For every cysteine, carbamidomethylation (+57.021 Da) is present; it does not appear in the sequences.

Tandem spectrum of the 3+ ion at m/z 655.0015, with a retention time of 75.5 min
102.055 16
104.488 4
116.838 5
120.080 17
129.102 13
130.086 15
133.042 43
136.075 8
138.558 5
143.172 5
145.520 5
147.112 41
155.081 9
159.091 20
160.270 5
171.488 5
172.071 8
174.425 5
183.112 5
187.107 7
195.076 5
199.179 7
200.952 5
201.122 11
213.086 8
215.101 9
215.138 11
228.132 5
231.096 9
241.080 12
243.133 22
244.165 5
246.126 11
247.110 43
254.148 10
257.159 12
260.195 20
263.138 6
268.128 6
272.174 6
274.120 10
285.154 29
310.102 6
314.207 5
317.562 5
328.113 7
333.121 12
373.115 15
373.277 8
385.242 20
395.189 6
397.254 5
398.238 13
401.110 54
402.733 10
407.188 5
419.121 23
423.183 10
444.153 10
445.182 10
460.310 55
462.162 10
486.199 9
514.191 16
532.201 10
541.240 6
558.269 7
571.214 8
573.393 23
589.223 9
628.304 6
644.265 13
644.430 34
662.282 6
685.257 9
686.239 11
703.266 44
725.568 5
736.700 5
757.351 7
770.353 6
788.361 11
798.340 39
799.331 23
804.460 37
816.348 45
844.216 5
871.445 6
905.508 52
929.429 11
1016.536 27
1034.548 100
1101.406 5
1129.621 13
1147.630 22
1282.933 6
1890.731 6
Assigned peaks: 1034.548 is y9 | 460.310 is y4 | 401.110 is b3-H2O | 905.508 is y8 | 816.348 is b7 | 703.266 is b6 | 133.042 is C(cam) immonium | 147.112 is y1 | 798.340 is b7-H2O | 804.460 is y7 | 644.430 is y6 | 285.154 is internal IGN | 1016.536 is y9-H2O | 573.393 is y5 | 419.121 is b3 | 799.331 is b7-NH3 | 243.133 is internal IE | 1147.630 is y10 | 260.195 is y2 | 385.242 is internal AISL | 514.191 is b4-H2O | 102.055 is a1 | 130.086 is y1-NH3 | 129.102 is y1-H2O | 398.238 is internal IGNI | 1129.621 is y10-H2O | 333.121 is internal TCA | 241.080 is b2-H2O | 201.122 is internal IS | 246.126 is internal CI-CO | 788.361 is a7 | 215.138 is internal IE-CO | 686.239 is b6-NH3 | 929.429 is b8 | 445.182 is internal CIGN | 274.120 is internal CI | 462.162 is internal ETCA | 402.733 is y7^2+ | 532.201 is b4 | 589.223 is b5 | 685.257 is b6-H2O | 231.096 is a2 | 373.277 is y3 | 571.214 is b5-H2O | 172.071 is internal GN | 228.132 is internal NI | 314.207 is y6-NH3^2+ | 183.112 is internal IS-H2O
Leading candidate: EECIGNIIETCAISLLK (secure)
PTMs: only the fixed ones; Bond coverage: 14 of 16

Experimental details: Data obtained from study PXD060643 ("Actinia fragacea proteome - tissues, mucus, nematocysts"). The sample analysed here came from Actinia fragacea. Experimental condition: extract: SDT buffer protein extract, trypsin digest. The proteins were cleaved with trypsin. The peptides were measured on Q Exactive HF.